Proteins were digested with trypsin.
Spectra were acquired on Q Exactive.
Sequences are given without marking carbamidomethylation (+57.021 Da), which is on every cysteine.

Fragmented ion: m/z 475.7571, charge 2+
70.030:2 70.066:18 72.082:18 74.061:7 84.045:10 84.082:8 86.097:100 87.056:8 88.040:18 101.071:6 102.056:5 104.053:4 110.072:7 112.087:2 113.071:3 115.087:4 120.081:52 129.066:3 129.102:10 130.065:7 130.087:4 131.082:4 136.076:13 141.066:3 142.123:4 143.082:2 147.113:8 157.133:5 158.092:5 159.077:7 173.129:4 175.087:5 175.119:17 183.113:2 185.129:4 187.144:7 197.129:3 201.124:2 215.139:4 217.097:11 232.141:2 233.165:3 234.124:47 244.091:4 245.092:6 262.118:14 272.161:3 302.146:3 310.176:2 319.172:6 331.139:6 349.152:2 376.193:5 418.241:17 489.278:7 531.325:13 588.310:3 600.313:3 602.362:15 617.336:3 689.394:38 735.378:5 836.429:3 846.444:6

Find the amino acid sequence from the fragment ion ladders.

Neutral precursor mass: 949.500 Da, from m/z 475.7571 at charge 2+.

y ions in order from the C-terminus, measured from water plus a proton (19.018):
y1 175.119: +156.101 = R
y2 232.141: +57.022 = G
y3 319.172: +87.031 = S
y4 418.241: +99.069 = V
y5 531.325: +113.084 = L/I
y6 602.362: +71.037 = A
y7 689.394: +87.032 = S
Remainder from the last y ion to MH+: 261.11 = perhaps F + N (order unknown)

b series, N-terminal residue first, counted from a proton (1.007):
b2 262.118: +261.111 = perhaps F + N (order unknown)
b3 349.152: +87.034 = S

From these steps alone: (261.111 Da)SALVSGR. Read L as L or I.

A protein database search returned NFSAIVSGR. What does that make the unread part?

The gap of 261.111 is NF, calculated 261.111.
Its calculated mass is 949.498 Da, and the precursor gives 949.500.

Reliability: 99%
Annotated peaks: [(72.082, "V immonium"), (86.097, "L/I immonium"), (87.056, "a1+"), (112.087, "R-NH3 immonium"), (120.081, "F immonium"), (131.082, "internal SA-CO"), (141.066, "internal SA-H2O"), (157.133, "internal AI-CO"), (158.092, "y1-NH3+"), (159.077, "internal SA"), (175.119, "y1+"), (185.129, "internal AI"), (232.141, "y2+"), (234.124, "a2+"), (245.092, "b2-NH3+"), (262.118, "b2+"), (272.161, "internal SAI"), (302.146, "y3-NH3+"), (319.172, "y3+"), (331.139, "b3-H2O+"), (349.152, "b3+"), (418.241, "y4+"), (531.325, "y5+"), (602.362, "y6+"), (689.394, "y7+")]